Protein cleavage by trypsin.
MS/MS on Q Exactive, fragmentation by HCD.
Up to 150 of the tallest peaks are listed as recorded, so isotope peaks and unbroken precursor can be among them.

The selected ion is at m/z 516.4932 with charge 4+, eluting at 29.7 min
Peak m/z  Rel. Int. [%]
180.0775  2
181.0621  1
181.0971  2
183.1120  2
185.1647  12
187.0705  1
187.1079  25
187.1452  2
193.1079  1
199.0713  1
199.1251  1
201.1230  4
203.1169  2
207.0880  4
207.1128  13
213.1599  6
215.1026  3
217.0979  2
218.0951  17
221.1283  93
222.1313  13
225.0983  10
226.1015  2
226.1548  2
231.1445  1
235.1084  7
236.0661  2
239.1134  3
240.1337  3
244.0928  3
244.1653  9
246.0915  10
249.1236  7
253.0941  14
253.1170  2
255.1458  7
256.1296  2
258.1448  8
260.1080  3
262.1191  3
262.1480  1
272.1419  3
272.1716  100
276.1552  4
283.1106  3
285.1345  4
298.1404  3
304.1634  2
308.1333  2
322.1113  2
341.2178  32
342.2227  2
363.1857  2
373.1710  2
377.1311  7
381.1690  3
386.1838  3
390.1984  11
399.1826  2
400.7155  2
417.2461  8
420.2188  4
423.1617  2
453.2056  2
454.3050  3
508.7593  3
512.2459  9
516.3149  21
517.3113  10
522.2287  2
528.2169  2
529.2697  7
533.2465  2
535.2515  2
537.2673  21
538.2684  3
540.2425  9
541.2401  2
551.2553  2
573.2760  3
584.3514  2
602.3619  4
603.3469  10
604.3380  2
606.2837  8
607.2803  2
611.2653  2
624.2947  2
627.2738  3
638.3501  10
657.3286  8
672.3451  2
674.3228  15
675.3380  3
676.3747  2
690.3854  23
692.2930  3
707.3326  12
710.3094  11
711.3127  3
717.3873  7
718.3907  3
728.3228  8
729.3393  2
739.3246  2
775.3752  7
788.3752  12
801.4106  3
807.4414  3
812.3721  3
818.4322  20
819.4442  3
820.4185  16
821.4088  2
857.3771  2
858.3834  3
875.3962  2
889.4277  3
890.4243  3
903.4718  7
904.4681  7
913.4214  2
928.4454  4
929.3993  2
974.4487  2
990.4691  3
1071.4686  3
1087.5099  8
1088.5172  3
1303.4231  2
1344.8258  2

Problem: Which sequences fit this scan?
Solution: TFSSLDHSTPTNTHFNEK (almost certain)

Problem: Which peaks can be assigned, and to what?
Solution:
276.1552  y2
390.1984  y3
537.2673  y4
674.3228  y5
775.3752  y6
889.4277  y7
990.4691  y8
1087.5099  y9
249.1236  b2
875.3962  b8
258.1448  y2-H2O
373.1710  y3-NH3
535.2515  y9-H2O^2
812.3721  y14-NH3^2
857.3771  b8-H2O
221.1283  a2
512.2459  precursor-NH3^4
386.1838  int. THF
528.2169  int. HFNE
551.2553  int. PTNTH
222.1313  a2 isotope
538.2684  y4 isotope
890.4243  y7 isotope
1088.5172  y9 isotope

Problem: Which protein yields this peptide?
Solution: Mitochondrial processing peptidase, beta subunit,putative,metallo-peptidase, Clan ME, Family M16 (LMXM_34_1380, E9B617), residues 320 to 337.

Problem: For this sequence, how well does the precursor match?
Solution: theoretical_mz=516.4921; error=+2.2 ppm.

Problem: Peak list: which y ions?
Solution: y2, y3, y4, y5, y6, y7, y8 and y9.

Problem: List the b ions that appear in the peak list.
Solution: b2 and b8.